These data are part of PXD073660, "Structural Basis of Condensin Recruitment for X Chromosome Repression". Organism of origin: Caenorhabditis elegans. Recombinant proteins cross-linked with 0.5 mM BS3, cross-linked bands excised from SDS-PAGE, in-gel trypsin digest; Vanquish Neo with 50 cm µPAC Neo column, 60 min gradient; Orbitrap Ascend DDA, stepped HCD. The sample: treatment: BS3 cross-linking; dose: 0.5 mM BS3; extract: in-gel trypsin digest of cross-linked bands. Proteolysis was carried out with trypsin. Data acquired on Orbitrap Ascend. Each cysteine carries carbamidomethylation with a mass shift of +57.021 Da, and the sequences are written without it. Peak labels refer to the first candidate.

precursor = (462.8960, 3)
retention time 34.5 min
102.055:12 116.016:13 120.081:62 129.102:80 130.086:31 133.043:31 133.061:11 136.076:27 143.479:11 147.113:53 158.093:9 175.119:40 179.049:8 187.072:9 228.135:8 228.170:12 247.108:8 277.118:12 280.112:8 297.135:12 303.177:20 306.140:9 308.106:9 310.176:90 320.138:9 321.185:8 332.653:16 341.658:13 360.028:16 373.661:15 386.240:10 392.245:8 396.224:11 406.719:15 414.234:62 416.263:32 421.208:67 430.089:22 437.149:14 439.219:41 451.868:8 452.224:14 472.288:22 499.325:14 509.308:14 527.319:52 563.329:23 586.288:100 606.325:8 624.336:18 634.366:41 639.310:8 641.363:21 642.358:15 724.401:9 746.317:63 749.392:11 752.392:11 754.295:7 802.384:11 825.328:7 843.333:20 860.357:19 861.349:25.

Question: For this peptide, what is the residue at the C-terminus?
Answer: The residue is lysine (K).

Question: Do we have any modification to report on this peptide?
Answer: None to report.

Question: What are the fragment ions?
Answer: 147.113 is y1+ +K, 310.176 is y2+ +Y, 439.219 is y3+ +E, 586.288 is y4+ +F, 746.317 is y5+ +C, 373.661 is y5++, 860.357 is y6+ +N, 228.170 is b2+ +KV, 414.234 is b4+ +GE, 527.319 is b5+ +L, 641.363 is b6+ +N, 321.185 is b6++, 129.102 is y1-H2O+, 130.086 is y1-NH3+, 421.208 is y3-H2O+, 843.333 is y6-NH3+, 396.224 is b4-H2O+, 509.308 is b5-H2O+, 624.336 is b6-NH3+, 386.240 is a4+, 499.325 is a5+, 187.072 is GE internal, 228.135 is LN internal, 277.118 is FE internal, 280.112 is CF-CO internal, 308.106 is CF internal, 437.149 is CFE internal, 102.055 is E immonium, 120.081 is F immonium, 133.043 is C(cam) immonium, 136.076 is Y immonium

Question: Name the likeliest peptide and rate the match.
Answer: KVGELNCFEYK (99%)

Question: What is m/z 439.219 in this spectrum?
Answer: Peak at m/z 439.219, assigned y3+: the last 3 residues (EYK), charge 1+.